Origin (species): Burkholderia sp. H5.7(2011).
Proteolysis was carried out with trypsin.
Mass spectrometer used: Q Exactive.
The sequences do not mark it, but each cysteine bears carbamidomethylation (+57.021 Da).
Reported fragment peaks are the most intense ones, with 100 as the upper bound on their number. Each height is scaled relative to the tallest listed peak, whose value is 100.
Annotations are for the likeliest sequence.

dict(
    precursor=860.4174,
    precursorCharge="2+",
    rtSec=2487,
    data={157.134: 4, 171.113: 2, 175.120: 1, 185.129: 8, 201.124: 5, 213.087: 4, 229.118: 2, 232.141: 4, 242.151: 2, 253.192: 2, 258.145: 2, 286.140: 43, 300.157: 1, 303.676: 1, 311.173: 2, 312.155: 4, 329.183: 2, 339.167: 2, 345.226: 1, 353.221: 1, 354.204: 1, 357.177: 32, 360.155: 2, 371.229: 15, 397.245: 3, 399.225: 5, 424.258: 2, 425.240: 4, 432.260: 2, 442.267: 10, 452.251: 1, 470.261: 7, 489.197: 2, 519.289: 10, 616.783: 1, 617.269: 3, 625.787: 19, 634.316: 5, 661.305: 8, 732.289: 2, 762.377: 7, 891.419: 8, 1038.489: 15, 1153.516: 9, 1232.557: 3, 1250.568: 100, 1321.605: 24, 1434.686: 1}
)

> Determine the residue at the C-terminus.
Arginine [R].

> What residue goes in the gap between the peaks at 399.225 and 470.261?
The match is alanine (A): gap 71.036, residue mass 71.037.

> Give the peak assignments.
| m/z | ion |
|---|---|
| 175.120 | y1 |
| 232.141 | y2 |
| 345.226 | y3 |
| 432.260 | y4 |
| 519.289 | y5 |
| 634.316 | y6 |
| 762.377 | y7 |
| 891.419 | y8 |
| 1038.489 | y9 |
| 1153.516 | y10 |
| 1250.568 | y11 |
| 625.787 | y11(2+) |
| 1321.605 | y12 |
| 661.305 | y12(2+) |
| 1434.686 | y13 |
| 171.113 | b2 |
| 286.140 | b3 |
| 399.225 | b4 |
| 470.261 | b5 |
| 1232.557 | y11-18 |
| 616.783 | y11-18(2+) |
| 617.269 | y11-17(2+) |
| 452.251 | b5-18 |
| 258.145 | a3 |
| 371.229 | a4 |
| 442.267 | a5 |
| 157.134 | int IA-28 |
| 185.129 | int IA |
| 201.124 | int SL |
| 213.087 | int PD |
| 229.118 | int DI |
| 300.157 | int DIA |
| 357.177 | int GDIA |
| 360.155 | int PDF |
| 489.197 | int PDFE |
| 732.289 | int PDFEQD |

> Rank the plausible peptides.
- LGDIAPDFEQDSSLGR (99%)

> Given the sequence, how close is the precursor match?
Calculated m/z 860.4128 implies an error of +5.3 ppm.